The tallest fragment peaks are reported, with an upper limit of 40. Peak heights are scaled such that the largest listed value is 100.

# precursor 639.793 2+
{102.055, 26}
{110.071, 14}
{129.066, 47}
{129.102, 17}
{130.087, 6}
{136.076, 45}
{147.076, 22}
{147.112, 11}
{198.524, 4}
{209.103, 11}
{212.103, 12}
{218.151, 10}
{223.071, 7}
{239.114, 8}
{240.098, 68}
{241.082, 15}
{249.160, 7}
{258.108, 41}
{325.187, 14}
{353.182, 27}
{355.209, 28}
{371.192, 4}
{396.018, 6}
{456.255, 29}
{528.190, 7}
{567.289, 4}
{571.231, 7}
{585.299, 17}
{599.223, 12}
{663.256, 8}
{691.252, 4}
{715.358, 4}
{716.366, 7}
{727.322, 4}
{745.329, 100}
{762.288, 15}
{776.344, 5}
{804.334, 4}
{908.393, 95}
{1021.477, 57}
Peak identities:
102.055,a1
110.071,immonium H
129.102,y1-18
130.087,y1-17
136.076,immonium Y
147.112,y1
209.103,int. HA
218.151,y2
239.114,int. TH
240.098,b2-18
241.082,b2-17
258.108,b2
353.182,b3-18
355.209,y3
371.192,b3
456.255,y4
528.190,int. C(+57.02)ETH
567.289,y5-18
585.299,y5
727.322,y6-18
745.329,y6
908.393,y7
1021.477,y8
Ranked matches:
#1 EQLYC(+57.02)ETHAK (confidence 99%)
Cleavages seen: 8 of 9
Protein: Putative pdz and lim domain protein (G4VPH8)
Organism: Schistosoma mansoni
Precursor neutral mass: 1277.571 Da

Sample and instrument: The sample was prepared from Schistosoma mansoni. Experimental condition: material: esophageal fragment; time: adult, 45 days after mouse infection. Protease: trypsin.